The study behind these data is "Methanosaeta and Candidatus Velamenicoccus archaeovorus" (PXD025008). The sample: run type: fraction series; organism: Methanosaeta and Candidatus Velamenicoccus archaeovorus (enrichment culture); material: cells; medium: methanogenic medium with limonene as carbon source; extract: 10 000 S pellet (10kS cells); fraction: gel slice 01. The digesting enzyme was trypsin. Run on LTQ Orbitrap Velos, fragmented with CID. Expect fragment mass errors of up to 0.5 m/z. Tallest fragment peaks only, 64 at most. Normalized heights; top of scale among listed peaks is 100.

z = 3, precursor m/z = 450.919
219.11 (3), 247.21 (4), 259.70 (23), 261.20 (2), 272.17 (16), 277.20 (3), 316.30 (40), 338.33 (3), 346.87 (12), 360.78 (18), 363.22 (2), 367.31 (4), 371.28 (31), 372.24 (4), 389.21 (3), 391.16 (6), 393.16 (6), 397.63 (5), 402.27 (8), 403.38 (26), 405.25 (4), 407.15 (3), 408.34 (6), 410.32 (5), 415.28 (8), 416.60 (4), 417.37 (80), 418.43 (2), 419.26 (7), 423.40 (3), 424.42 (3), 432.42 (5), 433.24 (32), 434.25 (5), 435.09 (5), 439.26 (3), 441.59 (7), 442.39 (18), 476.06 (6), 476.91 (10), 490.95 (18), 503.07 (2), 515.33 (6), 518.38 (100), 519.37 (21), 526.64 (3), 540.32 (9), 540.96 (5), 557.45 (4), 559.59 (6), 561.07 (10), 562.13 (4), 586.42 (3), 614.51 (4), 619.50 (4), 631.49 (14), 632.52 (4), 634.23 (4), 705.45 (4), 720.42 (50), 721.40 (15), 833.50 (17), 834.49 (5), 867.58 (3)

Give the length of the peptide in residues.
Residue count: 11.

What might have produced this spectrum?
AKDELYIFVPR (prob. 99%)

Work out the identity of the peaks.
518.38 = y_4, 417.37 = b_7(2+), 720.42 = b_6, 316.30 = y_5(2+), 371.28 = y_3, 259.70 = y_4(2+), 519.37 = y_4+i, 360.78 = b_6(2+), 490.95 = b_8(2+), 833.50 = b_7, 272.17 = y_2, 721.40 = b_6+i, 631.49 = y_5, 540.32 = b_9(2+) or b_5-NH3, 834.49 = b_7+i, 557.45 = b_5, 632.52 = y_5+i, 372.24 = y_3+i

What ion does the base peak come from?
The identity of the m/z 518.38 peak is y_4: the last 4 residues (FVPR), charge 1+.

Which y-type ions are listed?
y2, y3, y4 and y5.

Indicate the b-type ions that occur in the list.
b5, b6, b7 and b8.

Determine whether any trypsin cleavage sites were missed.
Count: 1. Location: after K2.